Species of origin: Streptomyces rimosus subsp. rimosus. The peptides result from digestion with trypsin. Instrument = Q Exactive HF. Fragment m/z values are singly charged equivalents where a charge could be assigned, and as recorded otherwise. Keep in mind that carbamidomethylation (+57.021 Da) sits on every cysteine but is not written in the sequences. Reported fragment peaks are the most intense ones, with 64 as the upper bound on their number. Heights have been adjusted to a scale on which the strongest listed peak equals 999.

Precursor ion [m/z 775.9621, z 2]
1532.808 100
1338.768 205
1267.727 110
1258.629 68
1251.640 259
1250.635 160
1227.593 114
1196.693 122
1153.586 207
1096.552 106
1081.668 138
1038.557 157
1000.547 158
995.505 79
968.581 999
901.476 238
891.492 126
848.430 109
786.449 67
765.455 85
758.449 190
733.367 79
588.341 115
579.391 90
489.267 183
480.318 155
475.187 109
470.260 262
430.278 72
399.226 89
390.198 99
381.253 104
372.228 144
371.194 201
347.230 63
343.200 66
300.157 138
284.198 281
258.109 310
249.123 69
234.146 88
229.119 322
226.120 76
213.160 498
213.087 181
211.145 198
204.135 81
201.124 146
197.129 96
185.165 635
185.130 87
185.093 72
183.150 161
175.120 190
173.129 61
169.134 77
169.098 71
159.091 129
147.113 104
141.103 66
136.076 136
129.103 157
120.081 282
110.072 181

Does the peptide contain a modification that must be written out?
Modifications to report: none.

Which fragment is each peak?
y1-H2O	129.10
y1	147.11
a2	185.17
y2	204.14
b2	213.16
internal AAD	258.11
b3	284.20
internal ADL	300.16
internal IAAD	371.19
internal LPLG	381.25
y4	390.20
b5	470.26
internal PLGLV	480.32
y5	489.27
internal PLGLVV	579.39
y6	588.34
y8	758.45
y10	968.58
y11	1081.67
y12	1196.69
y13	1267.73
y14	1338.77

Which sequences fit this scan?
VIAADLPLGLVVADGK [0.99]

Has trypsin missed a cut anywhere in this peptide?
No site was missed.

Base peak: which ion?
m/z 968.581 is identified as y10, representing the last 10 residues (PLGLVVADGK), charge 1+.

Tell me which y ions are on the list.
y1, y2, y4, y5, y6, y8, y10, y11, y12, y13 and y14.